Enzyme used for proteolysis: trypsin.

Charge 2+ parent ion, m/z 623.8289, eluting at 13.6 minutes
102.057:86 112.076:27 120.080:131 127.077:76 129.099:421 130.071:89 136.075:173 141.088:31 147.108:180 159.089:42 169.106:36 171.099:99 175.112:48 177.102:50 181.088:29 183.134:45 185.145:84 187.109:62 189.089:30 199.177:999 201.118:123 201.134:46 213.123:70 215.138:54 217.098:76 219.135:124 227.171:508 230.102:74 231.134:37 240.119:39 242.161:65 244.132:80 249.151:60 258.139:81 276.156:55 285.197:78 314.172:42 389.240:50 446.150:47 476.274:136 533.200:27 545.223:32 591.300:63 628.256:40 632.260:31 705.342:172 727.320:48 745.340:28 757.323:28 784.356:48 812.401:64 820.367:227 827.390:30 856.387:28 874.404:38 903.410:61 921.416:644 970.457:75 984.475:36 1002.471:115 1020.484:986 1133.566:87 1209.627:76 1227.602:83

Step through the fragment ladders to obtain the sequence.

The precursor ion at m/z 623.8289 carries charge 2+, so its neutral mass is 1245.643 Da.

y series, C-terminal end first, starting from the mass of water plus a proton (19.018):
y2 276.156: +257.138 = a gap consistent with E + K, or R + T
y3 389.240: +113.084 = L/I
y4 476.274: +87.034 = S
y5 591.300: +115.026 = D
y6 705.342: +114.042 = N
y7 820.367: +115.025 = D
y8 921.416: +101.049 = T
y9 1020.484: +99.068 = V
y10 1133.566: +113.082 = L/I
Going from the last y ion to the whole peptide (MH+): 113.08 = L/I

From these steps alone: LLVTDNDSL[gap 257.138]. Each L may be isoleucine.

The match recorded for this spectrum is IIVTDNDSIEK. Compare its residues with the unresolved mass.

257.138 Da is EK, whose residues add up to 257.138.
Peptide mass: 1245.645 Da (calculated).

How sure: 0.99
Annotated peaks: 199.177 is a2 | 1020.484 is y9 | 921.416 is y8 | 227.171 is b2 | 820.367 is y7 | 705.342 is y6 | 476.274 is y4 | 1002.471 is y9-H2O | 1133.566 is y10 | 591.300 is y5 | 903.410 is y8-H2O | 276.156 is y2 | 389.240 is y3 | 446.150 is TDND internal